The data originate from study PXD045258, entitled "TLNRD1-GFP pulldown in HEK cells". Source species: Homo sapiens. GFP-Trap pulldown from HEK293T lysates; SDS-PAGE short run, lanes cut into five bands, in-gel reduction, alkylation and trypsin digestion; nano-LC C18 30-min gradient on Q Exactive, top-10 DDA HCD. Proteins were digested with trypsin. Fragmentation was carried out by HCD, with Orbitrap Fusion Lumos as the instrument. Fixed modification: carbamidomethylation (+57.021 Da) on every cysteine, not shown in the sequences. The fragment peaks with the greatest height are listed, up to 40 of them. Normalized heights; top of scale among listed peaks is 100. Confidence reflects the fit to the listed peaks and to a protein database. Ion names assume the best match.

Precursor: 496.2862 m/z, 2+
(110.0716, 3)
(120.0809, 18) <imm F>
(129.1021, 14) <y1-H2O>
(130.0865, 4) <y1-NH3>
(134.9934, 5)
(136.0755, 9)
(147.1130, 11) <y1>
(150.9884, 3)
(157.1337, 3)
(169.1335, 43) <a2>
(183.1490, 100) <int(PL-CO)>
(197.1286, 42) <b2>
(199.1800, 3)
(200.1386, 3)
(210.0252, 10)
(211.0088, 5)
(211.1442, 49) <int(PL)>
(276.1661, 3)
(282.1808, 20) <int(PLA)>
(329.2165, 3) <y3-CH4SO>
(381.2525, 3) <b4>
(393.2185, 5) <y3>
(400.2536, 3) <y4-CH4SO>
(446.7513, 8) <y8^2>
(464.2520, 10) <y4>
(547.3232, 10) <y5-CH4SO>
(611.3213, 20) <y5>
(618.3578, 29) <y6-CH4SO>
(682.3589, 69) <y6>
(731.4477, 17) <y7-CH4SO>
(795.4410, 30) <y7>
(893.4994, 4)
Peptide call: VPLAFAM[+15.9949]VK
Reliability: 99%
PTMs: oxidation on M7
Elemental formula: C47H78N10O11S
Monoisotopic mass: 990.5572 Da
Intensity explained: 91%
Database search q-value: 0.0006
Neutral mass: 990.558 Da
Order taken from the database: M7-V8